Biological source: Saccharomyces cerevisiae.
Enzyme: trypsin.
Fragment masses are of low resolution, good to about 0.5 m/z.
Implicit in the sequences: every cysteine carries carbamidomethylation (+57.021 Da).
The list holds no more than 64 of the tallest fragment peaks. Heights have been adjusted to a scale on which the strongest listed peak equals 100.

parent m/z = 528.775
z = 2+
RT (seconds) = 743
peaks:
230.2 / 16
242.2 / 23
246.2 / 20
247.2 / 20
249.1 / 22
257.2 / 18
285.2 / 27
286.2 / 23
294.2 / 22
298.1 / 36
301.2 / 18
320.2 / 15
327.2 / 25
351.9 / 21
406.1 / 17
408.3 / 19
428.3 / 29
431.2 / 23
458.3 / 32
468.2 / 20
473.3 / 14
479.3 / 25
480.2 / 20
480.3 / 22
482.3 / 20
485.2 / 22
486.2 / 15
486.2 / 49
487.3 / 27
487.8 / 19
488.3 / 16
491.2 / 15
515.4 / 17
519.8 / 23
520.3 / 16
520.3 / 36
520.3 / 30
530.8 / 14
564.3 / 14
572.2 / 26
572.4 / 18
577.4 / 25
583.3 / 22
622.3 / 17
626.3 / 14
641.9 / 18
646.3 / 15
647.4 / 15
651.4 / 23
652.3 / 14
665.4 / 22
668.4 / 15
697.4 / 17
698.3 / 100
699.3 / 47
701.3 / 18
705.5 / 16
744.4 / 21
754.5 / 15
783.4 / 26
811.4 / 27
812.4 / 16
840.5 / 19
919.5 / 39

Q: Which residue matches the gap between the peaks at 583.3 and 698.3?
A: Taking the difference yields 115.0, in agreement with aspartate (D), residue mass 115.0.

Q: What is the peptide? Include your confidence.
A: HFSNPDLKV
Confidence in the match: 95%

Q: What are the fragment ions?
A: y2 at 246.2 | a2 at 257.2 | b2 at 285.2 | b4-H2O at 468.2 | b4 at 486.2 | prec-H2O^2 at 519.8 | b5 at 583.3 | y6-NH3 at 668.4 | b6 at 698.3 | b6+i at 699.3 | y7-H2O at 754.5 | b7 at 811.4 | b7+i at 812.4 | y8 at 919.5